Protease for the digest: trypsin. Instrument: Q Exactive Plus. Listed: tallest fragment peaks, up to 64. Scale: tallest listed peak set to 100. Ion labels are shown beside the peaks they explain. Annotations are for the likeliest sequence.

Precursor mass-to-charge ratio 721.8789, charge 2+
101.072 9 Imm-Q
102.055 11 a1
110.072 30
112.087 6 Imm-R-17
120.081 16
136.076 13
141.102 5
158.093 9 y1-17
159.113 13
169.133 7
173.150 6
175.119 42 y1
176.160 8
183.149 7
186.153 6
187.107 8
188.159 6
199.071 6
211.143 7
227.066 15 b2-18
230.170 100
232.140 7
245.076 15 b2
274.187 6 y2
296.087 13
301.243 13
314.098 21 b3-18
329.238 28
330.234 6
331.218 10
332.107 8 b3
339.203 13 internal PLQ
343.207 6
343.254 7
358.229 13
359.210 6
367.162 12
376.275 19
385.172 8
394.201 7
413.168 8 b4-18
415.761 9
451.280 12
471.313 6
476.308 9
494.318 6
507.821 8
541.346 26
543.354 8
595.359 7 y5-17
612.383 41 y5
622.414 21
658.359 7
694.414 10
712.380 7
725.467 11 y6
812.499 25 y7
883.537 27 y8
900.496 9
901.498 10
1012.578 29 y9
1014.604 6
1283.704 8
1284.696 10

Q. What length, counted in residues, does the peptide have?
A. Peptide length = 13 residues.

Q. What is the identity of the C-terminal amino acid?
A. Arginine [R].

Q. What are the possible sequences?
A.
1) EDSVEASLPLQVR: 99%

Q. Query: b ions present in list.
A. b2 and b3.

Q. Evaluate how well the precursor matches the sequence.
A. Referenced to the computed m/z of 721.8779, the error is +1.4 ppm.

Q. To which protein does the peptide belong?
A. Chromogranin-A (A0A8C0LS36), residues 705 to 717; it is shared, with other genes numbering 6.

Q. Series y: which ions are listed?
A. y1, y2, y5, y6, y7, y8 and y9.